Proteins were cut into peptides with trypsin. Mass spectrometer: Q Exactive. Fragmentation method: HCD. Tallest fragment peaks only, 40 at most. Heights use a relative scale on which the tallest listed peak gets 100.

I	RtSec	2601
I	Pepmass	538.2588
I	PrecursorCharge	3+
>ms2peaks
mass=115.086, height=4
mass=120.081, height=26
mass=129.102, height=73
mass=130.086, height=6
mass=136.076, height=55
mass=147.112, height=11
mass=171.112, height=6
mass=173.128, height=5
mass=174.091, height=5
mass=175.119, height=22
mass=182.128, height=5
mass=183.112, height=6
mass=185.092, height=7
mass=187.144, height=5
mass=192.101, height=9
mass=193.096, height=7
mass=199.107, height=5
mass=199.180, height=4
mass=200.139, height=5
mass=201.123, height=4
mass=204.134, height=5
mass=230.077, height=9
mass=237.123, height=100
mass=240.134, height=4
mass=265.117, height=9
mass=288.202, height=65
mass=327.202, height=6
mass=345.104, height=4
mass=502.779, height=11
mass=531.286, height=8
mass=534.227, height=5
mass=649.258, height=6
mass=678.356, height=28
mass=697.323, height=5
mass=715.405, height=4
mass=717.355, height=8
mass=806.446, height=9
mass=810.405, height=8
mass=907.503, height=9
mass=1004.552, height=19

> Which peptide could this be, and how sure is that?
TYNDDPTKFQDLR, probability 0.99

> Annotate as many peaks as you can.
Imm-F 120.081; Imm-Y 136.076; internal PT-CO 171.112; y_1 175.119; internal PT 199.107; internal ND 230.077; a_2 237.123; b_2 265.117; y_2 288.202; internal PTK 327.202; internal NDD 345.104; y_8++ 502.779; y_4 531.286; y_5 678.356; internal PTKFQD 717.355; y_6 806.446; y_7 907.503; y_8 1004.552

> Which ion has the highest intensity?
At m/z 237.123 the ion is a_2, which denotes the first 2 residues (TY), charge 1+, minus CO.

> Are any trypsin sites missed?
Number missed: 1, directly after K8.

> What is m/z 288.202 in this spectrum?
What appears at m/z 288.202 is y_2, namely the last 2 residues (LR), charge 1+.